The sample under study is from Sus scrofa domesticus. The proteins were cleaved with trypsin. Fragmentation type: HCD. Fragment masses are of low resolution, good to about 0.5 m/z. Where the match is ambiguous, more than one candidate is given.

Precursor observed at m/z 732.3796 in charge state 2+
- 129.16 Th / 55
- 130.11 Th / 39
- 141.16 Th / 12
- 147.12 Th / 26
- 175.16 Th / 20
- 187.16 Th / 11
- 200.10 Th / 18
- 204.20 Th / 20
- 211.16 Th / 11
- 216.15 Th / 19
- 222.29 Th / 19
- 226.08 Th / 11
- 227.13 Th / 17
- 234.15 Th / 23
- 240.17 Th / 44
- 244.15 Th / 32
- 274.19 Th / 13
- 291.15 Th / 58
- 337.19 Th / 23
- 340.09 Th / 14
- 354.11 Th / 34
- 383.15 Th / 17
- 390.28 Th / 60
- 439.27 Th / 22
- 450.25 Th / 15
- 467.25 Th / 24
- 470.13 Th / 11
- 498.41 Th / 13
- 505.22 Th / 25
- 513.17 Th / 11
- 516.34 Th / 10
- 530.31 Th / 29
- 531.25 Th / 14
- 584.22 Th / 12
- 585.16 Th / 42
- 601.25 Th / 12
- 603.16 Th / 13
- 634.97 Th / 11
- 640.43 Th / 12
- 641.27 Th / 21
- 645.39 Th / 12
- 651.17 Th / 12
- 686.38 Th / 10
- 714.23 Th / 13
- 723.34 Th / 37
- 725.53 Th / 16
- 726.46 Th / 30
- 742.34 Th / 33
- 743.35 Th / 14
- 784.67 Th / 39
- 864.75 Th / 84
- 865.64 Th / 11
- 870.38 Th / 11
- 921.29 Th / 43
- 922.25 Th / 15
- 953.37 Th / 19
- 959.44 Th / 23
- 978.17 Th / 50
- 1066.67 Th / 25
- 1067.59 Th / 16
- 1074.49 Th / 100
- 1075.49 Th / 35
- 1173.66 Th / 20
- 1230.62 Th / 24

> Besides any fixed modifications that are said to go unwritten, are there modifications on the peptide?
Nope.

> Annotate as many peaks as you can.
* 129.16 = y1-H2O
* 147.12 = y1
* 216.15 = a2 or y2-H2O
* 226.08 = b2-H2O
* 227.13 = b2-NH3
* 234.15 = y2
* 244.15 = b2
* 274.19 = y3-NH3
* 291.15 = y3
* 340.09 = b3-NH3
* 390.28 = y4
* 505.22 = y5
* 723.34 = precursor-H2O++
* 921.29 = y9
* 922.25 = y9 13C
* 959.44 = b8
* 1074.49 = b9
* 1075.49 = b9 13C
* 1173.66 = b10
* 1230.62 = b11

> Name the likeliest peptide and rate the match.
#1 SRIWTSIDDVGSK - confident

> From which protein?
Basigin (BSG, A0A0B8RT65), residues 24 to 36.

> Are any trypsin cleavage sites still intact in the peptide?
The chain stayed uncut after R2, which makes 1.